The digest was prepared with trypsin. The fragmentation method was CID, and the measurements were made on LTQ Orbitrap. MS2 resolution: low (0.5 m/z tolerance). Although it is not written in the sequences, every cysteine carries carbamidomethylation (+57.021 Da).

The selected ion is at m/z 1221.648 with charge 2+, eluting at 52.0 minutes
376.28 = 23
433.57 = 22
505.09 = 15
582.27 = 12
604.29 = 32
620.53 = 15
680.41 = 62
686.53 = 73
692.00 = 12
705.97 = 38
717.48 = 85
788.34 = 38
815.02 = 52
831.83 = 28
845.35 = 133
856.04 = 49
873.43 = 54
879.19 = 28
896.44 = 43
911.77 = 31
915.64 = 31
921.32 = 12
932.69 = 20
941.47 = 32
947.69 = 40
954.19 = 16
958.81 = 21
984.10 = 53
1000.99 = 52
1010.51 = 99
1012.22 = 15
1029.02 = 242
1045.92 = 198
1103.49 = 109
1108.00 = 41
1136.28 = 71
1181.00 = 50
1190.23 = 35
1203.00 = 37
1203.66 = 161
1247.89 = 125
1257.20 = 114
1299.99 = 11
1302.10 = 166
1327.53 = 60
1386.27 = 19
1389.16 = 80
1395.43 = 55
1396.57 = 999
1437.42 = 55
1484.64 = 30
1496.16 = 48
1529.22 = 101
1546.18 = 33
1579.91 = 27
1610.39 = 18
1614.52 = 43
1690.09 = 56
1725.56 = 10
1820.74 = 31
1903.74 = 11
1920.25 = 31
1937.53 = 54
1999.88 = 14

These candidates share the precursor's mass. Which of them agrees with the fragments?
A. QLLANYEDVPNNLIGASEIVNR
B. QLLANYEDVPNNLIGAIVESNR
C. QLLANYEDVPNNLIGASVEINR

Final answer: B, QLLANYEDVPNNLIGAIVESNR. Ion matches (b and y): 12 for A, 15 for B and 12 for C.

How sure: 0.99
Ion assignments: 1396.57 [y13+], 845.35 [y8+], 1257.20 [b11+], 717.48 [y6+], 788.34 [y7+], 941.47 [y9-NH3+], 604.29 [y5+], 1820.74 [b17-H2O+], 1484.64 [b13+], 376.28 [y3+], 505.09 [y4+], 1999.88 [y18-NH3+]